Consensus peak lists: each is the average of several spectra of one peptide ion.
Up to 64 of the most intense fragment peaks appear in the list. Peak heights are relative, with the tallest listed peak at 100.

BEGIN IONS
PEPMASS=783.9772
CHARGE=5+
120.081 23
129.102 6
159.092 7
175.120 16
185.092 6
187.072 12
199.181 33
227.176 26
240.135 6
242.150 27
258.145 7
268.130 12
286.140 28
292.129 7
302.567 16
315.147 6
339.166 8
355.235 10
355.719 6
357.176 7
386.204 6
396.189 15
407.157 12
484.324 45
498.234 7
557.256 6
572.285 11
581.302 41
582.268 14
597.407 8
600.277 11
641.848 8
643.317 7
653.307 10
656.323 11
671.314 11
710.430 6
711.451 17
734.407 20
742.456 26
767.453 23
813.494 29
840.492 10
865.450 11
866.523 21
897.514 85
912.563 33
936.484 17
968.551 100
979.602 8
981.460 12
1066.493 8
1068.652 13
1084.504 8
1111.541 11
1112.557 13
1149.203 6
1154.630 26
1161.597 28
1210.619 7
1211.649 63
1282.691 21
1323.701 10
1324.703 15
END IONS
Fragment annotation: y1 +R 175.120, y6 710.430, y6^2 355.719, y7 +G 767.453, y8 +V 866.523, y9 +I 979.602, y25^3 981.460, y30^3 1149.203, b2 +II 227.176, a2 199.181, imm(F) 120.081
Rank 1: IIFPSTSEVYGMC[Carbamidomethyl]SDKYFDEDHSN[Deamidated]LIVGPVNKPR (prob. 60%)

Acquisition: Sample organism: Escherichia coli. The peptide ions were fragmented by HCD.